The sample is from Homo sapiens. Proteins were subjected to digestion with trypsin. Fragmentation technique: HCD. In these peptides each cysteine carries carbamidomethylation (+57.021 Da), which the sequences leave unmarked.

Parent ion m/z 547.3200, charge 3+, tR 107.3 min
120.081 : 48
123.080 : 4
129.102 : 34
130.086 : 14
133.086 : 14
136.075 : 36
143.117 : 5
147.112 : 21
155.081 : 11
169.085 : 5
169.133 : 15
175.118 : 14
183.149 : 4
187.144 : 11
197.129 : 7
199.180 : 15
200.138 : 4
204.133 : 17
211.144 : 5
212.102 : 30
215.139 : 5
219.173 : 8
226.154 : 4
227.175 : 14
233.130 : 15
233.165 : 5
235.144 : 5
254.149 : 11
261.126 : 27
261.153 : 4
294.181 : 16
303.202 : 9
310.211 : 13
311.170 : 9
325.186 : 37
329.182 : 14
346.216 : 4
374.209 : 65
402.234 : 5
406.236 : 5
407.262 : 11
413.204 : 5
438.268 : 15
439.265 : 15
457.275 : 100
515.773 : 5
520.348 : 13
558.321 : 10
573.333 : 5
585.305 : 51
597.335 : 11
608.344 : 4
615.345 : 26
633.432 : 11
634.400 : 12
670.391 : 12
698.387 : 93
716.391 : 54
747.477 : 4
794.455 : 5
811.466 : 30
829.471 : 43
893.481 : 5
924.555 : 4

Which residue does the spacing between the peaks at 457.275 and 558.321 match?
The residue mass of threonine (T) is 101.048, which matches the gap of 101.046.

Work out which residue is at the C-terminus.
K (lysine).

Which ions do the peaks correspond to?
y1-H2O+ = 129.102 | y1-NH3+ = 130.086 | y1+ = 147.112 | int. PG = 155.081 | int. LP-CO = 183.149 | int. LT-CO = 187.144 | b2-CH4SO+ = 197.129 | int. LL-CO = 199.180 | y2+ = 204.133 | int. LP = 211.144 | int. PN = 212.102 | int. LT = 215.139 | int. LL = 227.175 | a2+ = 233.130 | int. PGV = 254.149 | b2+ = 261.126 | y3+ = 303.202 | b3-CH4SO+ = 310.211 | int. PGVG = 311.170 | int. LPN = 325.186 | a3+ = 346.216 | b3+ = 374.209 | y9-H2O++ = 406.236 | b4-CH4SO+ = 407.262 | int. LLPN = 438.268 | y5+ = 457.275 | y6+ = 558.321 | b5+ = 585.305 | y7-H2O+ = 597.335 | y7+ = 615.345 | a6+ = 670.391 | b6+ = 698.387 | y8+ = 716.391 | b7-CH4SO+ = 747.477 | b7+ = 811.466 | y9+ = 829.471 | b8+ = 924.555

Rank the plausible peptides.
M[Oxidation]LLPNILLTGTPGVGK
Confidence: confident, 99%